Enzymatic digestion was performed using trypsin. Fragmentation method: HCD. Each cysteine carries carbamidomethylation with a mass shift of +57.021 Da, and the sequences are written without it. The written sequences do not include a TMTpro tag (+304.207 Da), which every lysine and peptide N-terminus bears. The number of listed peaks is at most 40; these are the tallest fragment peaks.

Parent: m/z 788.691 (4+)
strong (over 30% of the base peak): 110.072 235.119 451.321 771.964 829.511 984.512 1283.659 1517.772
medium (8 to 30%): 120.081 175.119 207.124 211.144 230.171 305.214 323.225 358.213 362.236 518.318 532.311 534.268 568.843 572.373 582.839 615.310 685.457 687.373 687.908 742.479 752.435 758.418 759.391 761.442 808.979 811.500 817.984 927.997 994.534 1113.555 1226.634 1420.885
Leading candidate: GPILGSPHTPLFLPHGLEPEAGGTLPSR (0.99)
PTMs: only the fixed ones | Formula: C138[13C]7H228N36[15N]2O40 | Intensity explained: 79% | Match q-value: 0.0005 | Measured neutral mass: 3150.735 Da
Explained peaks:
175.12	y1+
687.37	y7+
758.42	y8+
984.51	y10+
1113.56	y11+
1226.63	y12+
1283.66	y13+
1517.77	y15+
759.39	y15++
994.53	y19++
362.24	b1+
572.37	b3+
685.46	b4+
742.48	b5+
829.51	b6+
532.31	b8++
582.84	b9++
687.91	b11++
761.44	b12++
817.98	b13++
811.50	b6-H2O+
752.44	b12-H2O++
808.98	b13-H2O++
207.12	PH-CO internal
211.14	PI internal
235.12	PH internal
358.21	PLF internal
534.27	PHGLE internal
110.07	imm. H
120.08	imm. F
305.21	tag ion